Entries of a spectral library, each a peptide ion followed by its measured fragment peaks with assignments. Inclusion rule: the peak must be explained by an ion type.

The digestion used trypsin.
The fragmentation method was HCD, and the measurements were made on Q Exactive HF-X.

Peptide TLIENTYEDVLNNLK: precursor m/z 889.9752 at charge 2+
129.10 [19] [y1-H2O]
147.11 [13] [y1]
187.15 [63] [a2]
215.14 [100] [b2]
328.23 [17] [b3]
374.24 [8] [y3]
457.27 [9] [b4]
488.29 [20] [y4]
601.37 [18] [y5]
700.45 [11] [y6]
774.40 [6] [y13-NH3++]
815.48 [14] [y7]
944.52 [20] [y8]
1107.58 [29] [y9]
1208.63 [16] [y10]
1305.66 [7] [y11-NH3]
1322.68 [22] [y11]
1433.70 [6] [y12-H2O]
1434.69 [7] [y12-NH3]
1451.72 [20] [y12]
Confidence in the match: confident

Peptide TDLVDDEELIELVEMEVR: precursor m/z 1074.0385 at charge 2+
175.12 [10] [y1]
217.08 [31] [b2]
274.19 [18] [y2]
302.17 [6] [a3]
328.19 [7] [internal DLV]
330.17 [100] [b3]
401.24 [12] [a4]
403.23 [15] [y3]
429.24 [16] [b4]
489.15 [6] [internal DDEE]
534.28 [26] [y4]
544.27 [13] [b5]
641.29 [7] [b6-H2O]
659.29 [8] [b6]
663.32 [60] [y5]
762.39 [46] [y6]
770.32 [9] [b7-H2O]
788.34 [10] [b7]
875.48 [40] [y7]
899.36 [10] [b8-H2O]
917.38 [20] [b8]
1004.52 [98] [y8]
1012.46 [8] [b9-H2O]
1030.47 [15] [b9]
1117.61 [76] [y9]
1230.70 [43] [y10]
1272.61 [6] [b11]
1359.74 [34] [y11]
1488.79 [17] [y12]
1718.84 [42] [y14]
Confidence in the match: confident